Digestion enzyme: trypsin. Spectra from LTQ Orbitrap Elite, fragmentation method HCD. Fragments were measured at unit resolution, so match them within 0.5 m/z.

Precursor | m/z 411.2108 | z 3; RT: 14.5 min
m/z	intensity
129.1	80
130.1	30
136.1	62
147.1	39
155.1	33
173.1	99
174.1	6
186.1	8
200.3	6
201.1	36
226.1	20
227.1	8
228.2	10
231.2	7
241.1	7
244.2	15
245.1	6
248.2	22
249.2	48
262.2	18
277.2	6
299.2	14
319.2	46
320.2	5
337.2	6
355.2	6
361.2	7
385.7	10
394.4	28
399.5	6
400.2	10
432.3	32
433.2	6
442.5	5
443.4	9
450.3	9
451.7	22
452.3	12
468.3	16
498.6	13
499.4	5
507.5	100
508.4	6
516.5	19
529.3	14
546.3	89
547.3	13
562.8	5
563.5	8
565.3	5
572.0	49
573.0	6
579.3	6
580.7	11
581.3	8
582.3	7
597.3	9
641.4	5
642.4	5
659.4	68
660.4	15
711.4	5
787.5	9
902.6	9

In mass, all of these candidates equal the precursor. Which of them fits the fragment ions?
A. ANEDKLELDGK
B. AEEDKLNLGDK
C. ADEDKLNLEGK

B. Matched b and y ion counts: 7 for A, 15 for B and 4 for C.

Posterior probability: 0.99
Fragment ions:
a2: 173.1
y5: 546.3
y1-H2O: 129.1
y6: 659.4
y3: 319.2
y1: 147.1
b2: 201.1
y4: 432.3
y7++: 394.4
y8++: 451.7
y9++: 516.5
y2: 262.2
y6 isotope: 660.4
y2-H2O: 244.2
y5-NH3: 529.3
y5 isotope: 547.3
y10++: 580.7
y8: 902.6
y7: 787.5
y4 isotope: 433.2
y6-H2O: 641.4